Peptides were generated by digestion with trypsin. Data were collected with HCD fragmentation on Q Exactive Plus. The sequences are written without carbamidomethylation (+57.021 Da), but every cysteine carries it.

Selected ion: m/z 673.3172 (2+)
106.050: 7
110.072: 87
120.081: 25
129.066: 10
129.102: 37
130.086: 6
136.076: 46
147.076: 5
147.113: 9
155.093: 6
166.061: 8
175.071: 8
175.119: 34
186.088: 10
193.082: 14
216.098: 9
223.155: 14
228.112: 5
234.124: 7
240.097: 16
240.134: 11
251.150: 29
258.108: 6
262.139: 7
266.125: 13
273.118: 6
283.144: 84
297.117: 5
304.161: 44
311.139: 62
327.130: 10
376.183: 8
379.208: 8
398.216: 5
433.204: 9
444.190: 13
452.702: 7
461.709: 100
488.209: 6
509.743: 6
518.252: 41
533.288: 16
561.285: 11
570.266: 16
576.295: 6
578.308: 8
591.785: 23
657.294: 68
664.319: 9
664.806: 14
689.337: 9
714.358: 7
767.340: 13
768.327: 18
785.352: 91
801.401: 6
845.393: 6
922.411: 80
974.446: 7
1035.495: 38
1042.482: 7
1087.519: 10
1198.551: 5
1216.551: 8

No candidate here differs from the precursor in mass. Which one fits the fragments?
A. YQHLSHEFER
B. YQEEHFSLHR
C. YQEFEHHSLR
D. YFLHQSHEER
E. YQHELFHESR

YFLHQSHEER, listed as D.

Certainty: near certain, 99%
Ion assignments: 461.709 -> y7^2+, 785.352 -> y6, 110.072 -> immonium H, 283.144 -> a2, 922.411 -> y7, 657.294 -> y5, 311.139 -> b2, 136.076 -> immonium Y, 304.161 -> y2, 518.252 -> y8^2+, 1035.495 -> y8, 175.119 -> y1, 251.150 -> int LH, 120.081 -> immonium F, 591.785 -> y9^2+, 768.327 -> y6-NH3, 570.266 -> y4, 533.288 -> a4, 664.806 -> prec-NH3^2+, 223.155 -> int LH-CO, 266.125 -> int HQ, 767.340 -> y6-H2O, 561.285 -> b4, 689.337 -> b5, 216.098 -> int QS, 433.204 -> y3, 379.208 -> int LHQ, 1042.482 -> b8, 452.702 -> y7-H2O^2+, 509.743 -> y8-NH3^2+, 398.216 -> int FLH